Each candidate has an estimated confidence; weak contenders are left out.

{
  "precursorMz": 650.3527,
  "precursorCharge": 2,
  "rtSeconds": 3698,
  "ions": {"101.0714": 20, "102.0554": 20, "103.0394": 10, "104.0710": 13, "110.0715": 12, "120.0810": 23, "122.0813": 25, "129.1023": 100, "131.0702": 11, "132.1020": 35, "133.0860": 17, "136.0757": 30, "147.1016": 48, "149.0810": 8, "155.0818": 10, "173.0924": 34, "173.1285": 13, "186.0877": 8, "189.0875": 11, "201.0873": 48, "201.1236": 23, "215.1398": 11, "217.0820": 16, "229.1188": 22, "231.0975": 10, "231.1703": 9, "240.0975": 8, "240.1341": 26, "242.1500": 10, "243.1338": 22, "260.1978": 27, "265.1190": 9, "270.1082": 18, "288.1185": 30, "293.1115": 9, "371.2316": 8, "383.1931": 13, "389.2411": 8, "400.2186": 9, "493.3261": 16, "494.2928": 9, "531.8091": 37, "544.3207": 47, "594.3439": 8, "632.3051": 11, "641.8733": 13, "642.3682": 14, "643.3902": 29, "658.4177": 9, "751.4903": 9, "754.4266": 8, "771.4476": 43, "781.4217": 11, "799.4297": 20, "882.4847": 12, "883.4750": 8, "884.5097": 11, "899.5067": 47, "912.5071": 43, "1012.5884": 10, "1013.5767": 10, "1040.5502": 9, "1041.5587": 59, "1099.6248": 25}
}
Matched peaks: 201.0873 [b(2)], 544.3207 [y(4)], 899.5067 [y(7)], 771.4476 [y(6)], 132.1020 [y(1)], 173.0924 [a(2)], 288.1185 [b(3)], 643.3902 [y(5)], 1099.6248 [y(9)], 243.1338 [y(2)-NH3], 101.0714 [Imm-Q], 102.0554 [Imm-E], 270.1082 [b(3)-H2O], 383.1931 [b(4)-H2O], 882.4847 [y(7)-NH3], 1012.5884 [y(8)], 242.1500 [y(2)-H2O], 1040.5502 [b(9)], 754.4266 [y(6)-NH3]
First choice: AESLQQVRQQL (99%)
Calculated monoisotopic mass: 1298.6943 Da
Error: -2.6 ppm
Matched intensity: 37%
Cleavages seen: 8 of 10
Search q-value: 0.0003
From protein: Signal transducer and activator of transcription 1-alpha/beta (STAT1, P42224)
Neutral mass: 1298.691 Da
Order not fixed by the main ion series: A1-E2, R8-Q9

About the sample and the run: Material from Homo sapiens was analysed. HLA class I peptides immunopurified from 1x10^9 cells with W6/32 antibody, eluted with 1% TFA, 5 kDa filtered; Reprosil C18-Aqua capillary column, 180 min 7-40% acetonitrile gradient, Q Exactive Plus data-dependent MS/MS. Conditions of this sample: strain: HMy2.C1R transfected with HLA-B*40:02; material: B lymphoblastoid cells; extract: HLA class I-bound peptides (W6/32 immunoaffinity, acid elution). The samples were not digested with a protease. The technique used to fragment the peptides was HCD.